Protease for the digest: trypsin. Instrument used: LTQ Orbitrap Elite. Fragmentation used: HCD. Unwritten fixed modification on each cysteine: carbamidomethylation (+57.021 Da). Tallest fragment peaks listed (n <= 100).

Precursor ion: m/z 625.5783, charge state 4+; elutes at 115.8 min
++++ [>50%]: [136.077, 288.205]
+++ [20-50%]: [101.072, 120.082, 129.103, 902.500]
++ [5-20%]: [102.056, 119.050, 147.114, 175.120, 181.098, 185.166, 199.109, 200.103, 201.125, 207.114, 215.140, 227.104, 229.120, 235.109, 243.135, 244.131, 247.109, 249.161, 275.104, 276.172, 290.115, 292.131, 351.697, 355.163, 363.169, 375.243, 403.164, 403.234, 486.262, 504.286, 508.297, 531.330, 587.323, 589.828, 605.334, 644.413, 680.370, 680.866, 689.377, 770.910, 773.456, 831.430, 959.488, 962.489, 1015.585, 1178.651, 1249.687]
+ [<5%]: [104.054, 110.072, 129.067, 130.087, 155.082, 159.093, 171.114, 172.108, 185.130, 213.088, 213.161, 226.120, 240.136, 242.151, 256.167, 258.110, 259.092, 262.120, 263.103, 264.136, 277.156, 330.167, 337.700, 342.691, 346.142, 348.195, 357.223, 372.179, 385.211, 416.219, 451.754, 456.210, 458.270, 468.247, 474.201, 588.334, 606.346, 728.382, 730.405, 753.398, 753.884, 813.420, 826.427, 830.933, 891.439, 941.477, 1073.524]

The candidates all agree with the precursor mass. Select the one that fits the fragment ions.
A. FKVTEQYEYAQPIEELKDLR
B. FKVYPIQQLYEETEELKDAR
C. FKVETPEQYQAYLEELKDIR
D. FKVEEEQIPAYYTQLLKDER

C
Matched b and y fragment ions: 13 for A, 4 for B, 23 for C and 5 for D.

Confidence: 99%
Identified fragments: 175.12 y1, 288.21 y2, 403.23 y3, 531.33 y4, 644.41 y5, 773.46 y6, 902.50 y7, 451.75 y7++, 1015.59 y8, 508.30 y8++, 1178.65 y9, 589.83 y9++, 1249.69 y10, 689.38 y11++, 770.91 y12++, 276.17 b2, 375.24 b3, 504.29 b4, 605.33 b5, 351.70 b6++, 831.43 b7, 416.22 b7++, 959.49 b8, 680.37 y11-H2O++, 680.87 y11-NH3++, 826.43 y13-NH3++, 244.13 b4-NH3++, 587.32 b5-H2O, 342.69 b6-H2O++, 813.42 b7-H2O, 941.48 b8-H2O, 171.11 internal-TP-CO, 172.11 internal-QA-CO, 181.10 internal-TP-H2O, 199.11 internal-TP, 200.10 internal-QA, 201.13 internal-VE-CO, 207.11 internal-AY-CO, 215.14 internal-LE-CO, 227.10 internal-PE, 229.12 internal-VE, 235.11 internal-AY, 243.14 internal-LE, 249.16 internal-YL-CO, 258.11 internal-EQ, 259.09 internal-EE, 264.14 internal-QY-CO, 277.16 internal-YL, 292.13 internal-QY, 330.17 internal-VET, 348.20 internal-AYL, 355.16 internal-PEQ, 363.17 internal-YQA, 372.18 internal-LEE, 456.21 internal-TPEQ, 486.26 internal-ELKD, 101.07 immonium Q, 102.06 immonium E, 120.08 immonium F, 136.08 immonium Y